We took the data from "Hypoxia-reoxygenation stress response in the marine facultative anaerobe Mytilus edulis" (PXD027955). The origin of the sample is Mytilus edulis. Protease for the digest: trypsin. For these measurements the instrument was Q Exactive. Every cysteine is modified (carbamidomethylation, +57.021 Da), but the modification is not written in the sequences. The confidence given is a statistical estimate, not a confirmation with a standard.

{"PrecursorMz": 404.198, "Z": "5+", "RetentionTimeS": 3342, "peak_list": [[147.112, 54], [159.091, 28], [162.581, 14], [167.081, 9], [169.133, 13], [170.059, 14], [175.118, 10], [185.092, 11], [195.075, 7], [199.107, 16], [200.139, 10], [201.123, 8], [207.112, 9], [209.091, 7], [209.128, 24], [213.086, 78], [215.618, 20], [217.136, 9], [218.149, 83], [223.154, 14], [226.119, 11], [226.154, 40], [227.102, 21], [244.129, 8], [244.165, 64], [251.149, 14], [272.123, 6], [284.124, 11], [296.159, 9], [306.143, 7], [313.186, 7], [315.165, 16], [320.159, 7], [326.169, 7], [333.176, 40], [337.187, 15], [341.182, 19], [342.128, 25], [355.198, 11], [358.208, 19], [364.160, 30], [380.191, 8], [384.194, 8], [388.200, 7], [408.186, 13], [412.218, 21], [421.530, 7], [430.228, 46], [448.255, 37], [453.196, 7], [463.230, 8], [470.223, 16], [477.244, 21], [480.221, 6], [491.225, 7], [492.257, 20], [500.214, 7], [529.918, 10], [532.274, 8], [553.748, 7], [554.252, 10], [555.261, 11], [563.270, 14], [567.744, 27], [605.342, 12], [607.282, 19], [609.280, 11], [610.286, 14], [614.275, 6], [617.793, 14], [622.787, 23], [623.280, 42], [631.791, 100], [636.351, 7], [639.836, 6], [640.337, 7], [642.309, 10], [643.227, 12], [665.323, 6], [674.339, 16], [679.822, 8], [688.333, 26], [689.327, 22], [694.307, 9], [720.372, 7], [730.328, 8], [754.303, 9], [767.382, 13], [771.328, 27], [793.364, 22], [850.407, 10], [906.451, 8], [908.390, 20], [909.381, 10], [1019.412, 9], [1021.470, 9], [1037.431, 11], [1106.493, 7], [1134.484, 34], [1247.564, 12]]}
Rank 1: KPEDWDKPEHIPDPDAK
Confidence: 0.99
Runners-up: nothing close
Intensity explained: 59% | Bond coverage: 10 of 16 | Order not fixed by the main ion series: K1-P2, W5-D6, K7-H10, P12-D13
Explained peaks:
147.112  y1
218.149  y2
333.176  y3
430.228  y4
215.618  y4 2+
642.309  y6
226.154  b2
355.198  b3
470.223  b4
771.328  b6
631.791  b10 2+
421.530  b10 3+
688.333  b11 2+
529.918  b13 3+
200.139  y2-H2O
201.123  y2-NH3
315.165  y3-H2O
412.218  y4-H2O
209.128  b2-NH3
337.187  b3-H2O
453.196  b4-NH3
227.102  b4-NH3 2+
754.303  b6-NH3
554.252  b9-H2O 2+
622.787  b10-H2O 2+
623.280  b10-NH3 2+
679.822  b11-NH3 2+
185.092  PD-CO internal
213.086  PD internal
223.154  HI-CO internal
244.129  DK internal
251.149  HI internal
284.124  PDA internal
326.169  IPD internal
341.182  DKP internal
342.128  PED internal
364.160  PEH internal
380.191  EHI internal
463.230  HIPD internal
477.244  PEHI internal
492.257  KPEH internal
689.327  PEHIPD internal
159.091  imm W